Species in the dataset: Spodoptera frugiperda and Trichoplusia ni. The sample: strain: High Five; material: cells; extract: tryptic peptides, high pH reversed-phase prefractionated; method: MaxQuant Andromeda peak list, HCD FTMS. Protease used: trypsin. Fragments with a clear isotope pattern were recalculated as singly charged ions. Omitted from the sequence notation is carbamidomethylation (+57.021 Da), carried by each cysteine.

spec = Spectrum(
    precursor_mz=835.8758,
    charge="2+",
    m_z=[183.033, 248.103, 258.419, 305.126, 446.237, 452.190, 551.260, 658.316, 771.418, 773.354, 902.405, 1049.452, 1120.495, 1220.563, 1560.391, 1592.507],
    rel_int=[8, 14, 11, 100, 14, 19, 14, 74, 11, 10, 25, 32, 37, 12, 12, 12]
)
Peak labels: [(446.237, "y4+"), (658.316, "y6+ +PD"), (773.354, "y7+ +D"), (1049.452, "y9+ +FE"), (1120.495, "y10+ +A"), (248.103, "b2+ +[Carbamyl]-GF"), (305.126, "b3+ +G"), (452.190, "b4+ +F"), (551.260, "b5+ +V")]
Plausible peptides:
1. [Carbamyl]-GFGFVAFEDPDAAER (0.90)
Calculated mass: 1669.7373 Da
Matched intensity: 77%
Bonds covered: 8 of 14